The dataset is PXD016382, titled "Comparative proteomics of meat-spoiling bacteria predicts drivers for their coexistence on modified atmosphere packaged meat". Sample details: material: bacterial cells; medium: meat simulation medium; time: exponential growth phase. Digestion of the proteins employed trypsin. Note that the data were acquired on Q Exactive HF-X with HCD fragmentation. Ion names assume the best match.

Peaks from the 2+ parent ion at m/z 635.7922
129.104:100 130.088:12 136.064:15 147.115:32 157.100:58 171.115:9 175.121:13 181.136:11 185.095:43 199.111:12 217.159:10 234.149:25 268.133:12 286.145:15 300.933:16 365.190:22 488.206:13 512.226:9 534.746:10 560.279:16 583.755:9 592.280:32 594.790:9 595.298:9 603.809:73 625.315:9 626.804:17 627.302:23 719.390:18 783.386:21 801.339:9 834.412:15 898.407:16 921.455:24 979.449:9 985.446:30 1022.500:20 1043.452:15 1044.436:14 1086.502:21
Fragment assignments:
129.104	y1-H2O
157.100	a2
185.095	b2
147.115	y1
592.280	y11²⁺
985.446	y9
365.190	y3
783.386	y7
1086.502	y10
1022.500	y10-CH4SO
719.390	y7-CH4SO
560.279	y11-CH4SO²⁺
898.407	y8
286.145	b3
834.412	y8-CH4SO
488.206	b5
199.111	internal-PT
268.133	b3-H2O
130.088	y1-NH3
534.746	y10-H2O²⁺
171.115	internal-PT-CO
625.315	y5
512.226	y4
First choice: SPTSDGTLM(+15.99)AM(+15.99)K, 0.90
Elemental formula: C50H87N13O21S2
Calculated mass: 1269.5581 Da
Precursor mass error: +9.2 ppm
Cleavages seen: 9 of 11
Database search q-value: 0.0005
Measured neutral mass: 1269.570 Da